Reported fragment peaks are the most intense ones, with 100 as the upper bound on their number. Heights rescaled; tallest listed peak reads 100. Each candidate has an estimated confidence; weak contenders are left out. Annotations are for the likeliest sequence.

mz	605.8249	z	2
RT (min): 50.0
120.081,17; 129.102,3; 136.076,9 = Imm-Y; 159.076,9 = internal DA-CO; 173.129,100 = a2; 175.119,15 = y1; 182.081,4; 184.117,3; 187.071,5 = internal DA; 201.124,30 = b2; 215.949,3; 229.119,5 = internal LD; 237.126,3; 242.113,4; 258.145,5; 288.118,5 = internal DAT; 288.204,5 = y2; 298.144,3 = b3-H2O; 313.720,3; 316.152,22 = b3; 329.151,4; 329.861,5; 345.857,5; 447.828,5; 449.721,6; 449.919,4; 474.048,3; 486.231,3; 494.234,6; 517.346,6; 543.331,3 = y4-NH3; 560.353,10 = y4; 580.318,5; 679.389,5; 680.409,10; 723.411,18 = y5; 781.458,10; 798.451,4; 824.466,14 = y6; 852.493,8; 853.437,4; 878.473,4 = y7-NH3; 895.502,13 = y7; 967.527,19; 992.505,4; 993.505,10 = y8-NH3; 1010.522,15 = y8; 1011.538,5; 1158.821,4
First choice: SLDATYTK[+43.0058]LR (confidence 90%)
Calculated mass: 1209.6354 Da; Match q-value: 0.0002; Protein match: ubiquitinyl hydrolase 1 (PTSG_07883, F2UGL5); Stretches of unproven order: S1-L2, T7-K8

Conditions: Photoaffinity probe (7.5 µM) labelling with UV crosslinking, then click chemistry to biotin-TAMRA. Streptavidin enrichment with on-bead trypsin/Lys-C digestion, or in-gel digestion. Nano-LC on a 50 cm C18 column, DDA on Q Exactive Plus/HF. Digestion enzyme: trypsin.